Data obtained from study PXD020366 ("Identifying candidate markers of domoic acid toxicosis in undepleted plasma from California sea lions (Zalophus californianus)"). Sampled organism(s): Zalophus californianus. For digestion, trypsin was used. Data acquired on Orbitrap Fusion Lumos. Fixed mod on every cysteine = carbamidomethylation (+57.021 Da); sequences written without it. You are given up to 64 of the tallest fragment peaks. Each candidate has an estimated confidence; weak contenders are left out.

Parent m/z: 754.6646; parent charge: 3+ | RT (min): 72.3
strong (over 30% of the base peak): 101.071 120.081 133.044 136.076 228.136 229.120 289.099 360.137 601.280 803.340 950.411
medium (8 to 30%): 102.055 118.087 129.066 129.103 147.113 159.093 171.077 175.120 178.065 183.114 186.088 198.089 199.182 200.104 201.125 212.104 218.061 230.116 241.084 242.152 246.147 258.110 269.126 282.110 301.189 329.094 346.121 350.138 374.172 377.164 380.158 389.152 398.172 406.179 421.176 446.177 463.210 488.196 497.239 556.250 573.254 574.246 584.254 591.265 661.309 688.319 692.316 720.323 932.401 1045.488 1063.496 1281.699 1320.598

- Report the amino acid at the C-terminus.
  Valine, V.

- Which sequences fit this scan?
  AGCAQLSDFLQEYSTQGCQV
Est. probability: 99%

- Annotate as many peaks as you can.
  y(1)+ (118.09); y(2)+ (246.15); y(3)+ (406.18); y(5)+ (591.27); b(2)+ (129.07); b(3)+ (289.10); b(4)+ (360.14); b(5)+ (488.20); b(6)+ (601.28); b(7)+ (688.32); b(8)+ (803.34); b(9)+ (950.41); b(10)+ (1063.50); b(12)+ (1320.60); y(2)-H2O+ (228.14); y(2)-NH3+ (229.12); y(3)-NH3+ (389.15); y(4)-NH3+ (446.18); b(6)-NH3+ (584.25); b(9)-H2O+ (932.40); b(10)-H2O+ (1045.49); a(2)+ (101.07); LS-H2O internal (183.11); QG internal (186.09); AQ internal (200.10); LS internal (201.13); TQ-H2O internal (212.10); GC internal (218.06); TQ internal (230.12); QL internal (242.15); QE internal (258.11); QGC internal (346.12); SDF internal (350.14); STQG internal (374.17); QEY internal (421.18); imm E (102.06); imm F (120.08); imm C(cam) (133.04); imm Y (136.08)

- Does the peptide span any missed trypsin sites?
  No site was missed.

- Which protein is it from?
  Complement C4-B-like (LOC113927201, A0A6J2DQU4), residues 1723 to 1742.